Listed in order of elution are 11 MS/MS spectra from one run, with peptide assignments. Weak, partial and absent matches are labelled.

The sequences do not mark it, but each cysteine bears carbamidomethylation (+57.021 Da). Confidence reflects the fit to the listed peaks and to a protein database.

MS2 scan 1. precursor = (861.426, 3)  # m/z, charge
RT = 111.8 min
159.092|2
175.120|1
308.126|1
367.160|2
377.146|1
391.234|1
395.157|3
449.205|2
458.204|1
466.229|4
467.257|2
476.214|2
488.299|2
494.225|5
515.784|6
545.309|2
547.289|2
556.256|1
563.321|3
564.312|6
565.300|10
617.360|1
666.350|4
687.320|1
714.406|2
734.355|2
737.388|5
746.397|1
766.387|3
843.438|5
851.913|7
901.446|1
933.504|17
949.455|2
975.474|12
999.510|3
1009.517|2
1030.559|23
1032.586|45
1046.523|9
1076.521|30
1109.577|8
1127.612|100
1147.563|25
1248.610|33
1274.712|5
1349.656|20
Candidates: no reliable match
Some peaks fit a peptide that may have been co-isolated: VSWTTATDNEELLSR [z=2] - 175.120 = y1; 617.360 = y5; 975.474 = y8; 1076.521 = y9; 1147.563 = y10; 1248.610 = y11; 1349.656 = y12

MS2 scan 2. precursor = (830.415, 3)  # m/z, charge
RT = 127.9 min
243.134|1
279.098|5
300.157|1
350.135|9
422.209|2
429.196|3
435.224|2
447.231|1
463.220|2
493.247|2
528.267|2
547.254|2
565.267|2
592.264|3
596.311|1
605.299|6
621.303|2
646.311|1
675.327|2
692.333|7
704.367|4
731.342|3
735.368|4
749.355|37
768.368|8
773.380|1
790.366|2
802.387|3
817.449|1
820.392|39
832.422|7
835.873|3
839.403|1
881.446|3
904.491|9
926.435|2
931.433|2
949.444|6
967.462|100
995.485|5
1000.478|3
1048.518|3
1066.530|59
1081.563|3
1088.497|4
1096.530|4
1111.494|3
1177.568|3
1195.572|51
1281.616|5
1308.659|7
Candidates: no peptide assigned
Some peaks fit a peptide that may have been co-isolated: YDALEVFAGSGTSGQR [z=2] - 279.098 = b2; 350.135 = b3; 447.231 = y4; 463.220 = b4; 592.264 = b5; 605.299 = y6; 692.333 = y7; 749.355 = y8; 820.392 = y9; 967.462 = y10; 1066.530 = y11; 1195.572 = y12; 1308.659 = y13

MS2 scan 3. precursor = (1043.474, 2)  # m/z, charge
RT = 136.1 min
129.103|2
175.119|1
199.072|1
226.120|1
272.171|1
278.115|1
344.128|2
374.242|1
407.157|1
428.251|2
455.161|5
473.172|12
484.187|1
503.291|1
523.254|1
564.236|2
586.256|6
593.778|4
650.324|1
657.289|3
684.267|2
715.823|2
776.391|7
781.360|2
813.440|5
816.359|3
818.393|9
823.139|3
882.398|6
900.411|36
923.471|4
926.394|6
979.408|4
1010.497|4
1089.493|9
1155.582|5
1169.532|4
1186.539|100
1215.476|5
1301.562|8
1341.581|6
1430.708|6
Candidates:
#1 QTADENGSYQNVQM(+15.99)EKAR as its M+1 isotope, 0.30
Ion assignments: 650.324 = y5; 503.291 = y4; 175.119 = y1

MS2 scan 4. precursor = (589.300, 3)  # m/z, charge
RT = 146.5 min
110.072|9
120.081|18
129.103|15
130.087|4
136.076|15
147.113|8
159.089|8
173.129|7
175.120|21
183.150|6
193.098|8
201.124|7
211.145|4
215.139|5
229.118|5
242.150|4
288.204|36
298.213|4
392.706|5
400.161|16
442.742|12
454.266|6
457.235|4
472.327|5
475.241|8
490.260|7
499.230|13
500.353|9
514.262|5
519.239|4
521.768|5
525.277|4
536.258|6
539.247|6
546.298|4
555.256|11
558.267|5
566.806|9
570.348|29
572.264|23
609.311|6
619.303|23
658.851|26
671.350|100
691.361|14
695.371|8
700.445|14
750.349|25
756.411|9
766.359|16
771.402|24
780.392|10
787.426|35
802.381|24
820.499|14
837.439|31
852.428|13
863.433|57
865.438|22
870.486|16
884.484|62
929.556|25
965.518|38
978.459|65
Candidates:
#1 GYTGAPLKDLMESDIR, 0.99
Calculated monoisotopic mass: 1764.8716 Da
Explained intensity: 29%
Protein: asparaginase (BN1205_082500, B9QDU8)
Position in protein: 585-600
Stretches of unproven order: G1-A5, P6-K8, S13-D14
Ion assignments: 978.459 = y8; 863.433 = y7; 288.204 = y2; 658.851 = y11^2; 750.349 = y6; 771.402 = b8-17; 619.303 = y5; 175.120 = y1; 136.076 = immonium Y; 193.098 = a2; 490.260 = y4; 454.266 = int PLKD

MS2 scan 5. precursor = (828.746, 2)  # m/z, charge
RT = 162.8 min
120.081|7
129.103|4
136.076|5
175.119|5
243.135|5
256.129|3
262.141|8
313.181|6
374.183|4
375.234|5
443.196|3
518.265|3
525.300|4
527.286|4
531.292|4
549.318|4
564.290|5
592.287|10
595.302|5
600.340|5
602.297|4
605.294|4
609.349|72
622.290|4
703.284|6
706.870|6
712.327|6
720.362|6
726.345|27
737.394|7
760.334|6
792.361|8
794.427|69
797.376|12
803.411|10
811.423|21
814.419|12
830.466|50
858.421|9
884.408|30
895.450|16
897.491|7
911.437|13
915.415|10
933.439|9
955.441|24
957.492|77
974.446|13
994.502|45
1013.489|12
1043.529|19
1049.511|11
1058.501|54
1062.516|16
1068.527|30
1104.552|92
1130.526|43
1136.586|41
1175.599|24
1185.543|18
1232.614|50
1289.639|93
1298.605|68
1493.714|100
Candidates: none found
Some peaks fit a peptide that may have been co-isolated: LASSVGSQNFGFGGAFYGQPHLSR [z=3] - 175.119 = y1; 375.234 = y3; 609.349 = y5; 794.427 = y7; 957.492 = y8; 1104.552 = y9; 1175.599 = y10; 1232.614 = y11; 1289.639 = y12

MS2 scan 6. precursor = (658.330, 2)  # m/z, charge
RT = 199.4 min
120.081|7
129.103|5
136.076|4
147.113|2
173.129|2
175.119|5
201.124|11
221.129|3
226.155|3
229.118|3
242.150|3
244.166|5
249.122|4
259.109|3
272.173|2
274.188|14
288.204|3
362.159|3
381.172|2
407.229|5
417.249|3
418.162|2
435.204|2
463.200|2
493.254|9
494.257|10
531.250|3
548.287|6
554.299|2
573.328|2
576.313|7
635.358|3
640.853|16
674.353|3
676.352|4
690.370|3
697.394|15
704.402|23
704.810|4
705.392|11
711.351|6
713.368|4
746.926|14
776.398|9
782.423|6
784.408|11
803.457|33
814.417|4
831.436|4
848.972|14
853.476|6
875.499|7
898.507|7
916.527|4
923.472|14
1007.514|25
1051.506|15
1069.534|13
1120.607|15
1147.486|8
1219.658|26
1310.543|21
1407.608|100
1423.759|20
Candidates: unassigned

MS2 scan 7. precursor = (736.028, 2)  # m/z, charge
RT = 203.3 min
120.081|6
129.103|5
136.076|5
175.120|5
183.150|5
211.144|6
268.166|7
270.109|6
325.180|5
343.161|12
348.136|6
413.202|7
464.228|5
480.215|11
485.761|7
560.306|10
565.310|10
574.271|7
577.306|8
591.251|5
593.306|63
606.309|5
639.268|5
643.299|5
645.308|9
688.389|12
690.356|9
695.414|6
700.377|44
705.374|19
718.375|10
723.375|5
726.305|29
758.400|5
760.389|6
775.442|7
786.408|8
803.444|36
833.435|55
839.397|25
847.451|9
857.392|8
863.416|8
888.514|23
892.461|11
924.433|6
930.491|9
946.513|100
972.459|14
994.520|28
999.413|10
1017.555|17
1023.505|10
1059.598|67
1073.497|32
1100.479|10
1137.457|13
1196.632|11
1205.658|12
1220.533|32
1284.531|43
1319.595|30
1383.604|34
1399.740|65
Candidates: no reliable match
Some peaks fit a peptide that may have been co-isolated: HLDNLPLPGDIESLKDQLGK [z=3] - 560.306 = y5; 593.306 = b5; 690.356 = b6; 803.444 = b7; 888.514 = y8; 1017.555 = y9; 1399.740 = y13

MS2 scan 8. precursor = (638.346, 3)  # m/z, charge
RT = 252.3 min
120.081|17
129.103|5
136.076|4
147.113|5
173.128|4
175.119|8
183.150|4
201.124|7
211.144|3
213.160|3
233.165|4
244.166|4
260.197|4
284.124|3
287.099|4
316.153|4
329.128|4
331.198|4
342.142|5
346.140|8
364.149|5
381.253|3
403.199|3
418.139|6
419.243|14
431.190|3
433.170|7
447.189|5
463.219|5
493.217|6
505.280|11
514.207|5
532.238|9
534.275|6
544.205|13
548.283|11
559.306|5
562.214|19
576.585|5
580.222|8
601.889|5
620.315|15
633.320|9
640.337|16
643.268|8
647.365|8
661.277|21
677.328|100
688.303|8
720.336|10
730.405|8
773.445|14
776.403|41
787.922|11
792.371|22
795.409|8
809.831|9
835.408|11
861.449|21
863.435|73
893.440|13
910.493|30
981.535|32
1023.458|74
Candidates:
#1 LPEGFAFAVAHTLVESPK, 0.90
Calculated monoisotopic mass: 1912.0094 Da
Explained intensity: 15%
Protein: GHMP kinase, N-terminal domain-containing protein (BN1205_025730, B6KJ89)
Position in protein: 552-569
Stretches of unproven order: L1-P2, E3-V9, T12-L13, V14-E15
Ion assignments: 981.535 = y9; 910.493 = y8; 120.081 = immonium F; 773.445 = y7; 129.103 = y1-18; 559.306 = y5; 147.113 = y1; 244.166 = y2; 183.150 = a2; 331.198 = y3; 211.144 = b2
Likely interfering peptide: ESFTDVLVCSVGDNMLK [z=3] - 260.197 = y2; 364.149 = b3; 505.280 = y4; 580.222 = b5; 677.328 = y6; 863.435 = y8; 1023.458 = y9

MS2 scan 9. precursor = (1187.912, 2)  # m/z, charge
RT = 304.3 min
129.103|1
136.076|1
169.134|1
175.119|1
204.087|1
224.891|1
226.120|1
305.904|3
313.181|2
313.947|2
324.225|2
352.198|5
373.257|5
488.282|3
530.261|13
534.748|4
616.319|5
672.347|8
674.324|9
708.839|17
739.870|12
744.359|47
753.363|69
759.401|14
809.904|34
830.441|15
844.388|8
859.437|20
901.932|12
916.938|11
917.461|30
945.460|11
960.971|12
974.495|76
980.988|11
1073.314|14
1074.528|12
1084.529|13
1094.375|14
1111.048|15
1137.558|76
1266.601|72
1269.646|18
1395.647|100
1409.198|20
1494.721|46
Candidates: none found

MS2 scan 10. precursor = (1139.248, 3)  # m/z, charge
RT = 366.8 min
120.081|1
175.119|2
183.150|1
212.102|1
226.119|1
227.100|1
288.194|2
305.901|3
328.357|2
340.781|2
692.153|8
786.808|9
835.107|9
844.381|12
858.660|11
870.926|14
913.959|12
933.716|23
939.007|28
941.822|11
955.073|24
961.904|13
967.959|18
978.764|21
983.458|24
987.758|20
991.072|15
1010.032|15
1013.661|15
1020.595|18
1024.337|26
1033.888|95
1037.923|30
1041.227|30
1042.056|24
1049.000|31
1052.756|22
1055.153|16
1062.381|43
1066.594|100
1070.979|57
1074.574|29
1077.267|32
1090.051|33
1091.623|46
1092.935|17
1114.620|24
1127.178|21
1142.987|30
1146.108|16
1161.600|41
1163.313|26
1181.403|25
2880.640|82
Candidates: no confident match

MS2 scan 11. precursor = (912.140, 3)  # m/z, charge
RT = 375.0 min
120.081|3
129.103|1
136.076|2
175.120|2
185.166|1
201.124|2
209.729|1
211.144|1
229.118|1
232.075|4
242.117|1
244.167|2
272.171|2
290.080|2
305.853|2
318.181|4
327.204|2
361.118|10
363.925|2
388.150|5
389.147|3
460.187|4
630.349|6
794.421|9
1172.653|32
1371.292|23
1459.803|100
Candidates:
#1 ACEVLFGAADGAISSIQEAIVESIRK, 0.60
Ion assignments: 1459.803 = y13; 361.118 = b3; 460.187 = b4; 318.181 = int LFG; 232.075 = b2; 389.147 = int CEV; 120.081 = immonium F; 290.080 = int CE; 201.124 = int IS; 229.118 = int EV; 129.103 = y1-18

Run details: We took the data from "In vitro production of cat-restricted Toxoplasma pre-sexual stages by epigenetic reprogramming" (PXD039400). Species listed for the study: Homo sapiens and Toxoplasma gondii RH. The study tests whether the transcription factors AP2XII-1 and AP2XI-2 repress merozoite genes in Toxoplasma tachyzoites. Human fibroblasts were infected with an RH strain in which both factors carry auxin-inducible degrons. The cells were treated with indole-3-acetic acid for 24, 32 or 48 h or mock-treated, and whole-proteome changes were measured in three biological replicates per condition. Conditions of this sample: strain: RH AP2XII-1 mAID / AP2XI-2 mAID; material: infected human foreskin fibroblast cells; genotype: AP2XII-1 and AP2XI-2 conditional double knockdown (auxin-inducible degron); treatment: indole-3-acetic acid (AP2 depletion); time: 48 h; medium: DMEM with 10% fetal bovine serum. Digestion enzyme: trypsin. The measurements were made on Q Exactive HF.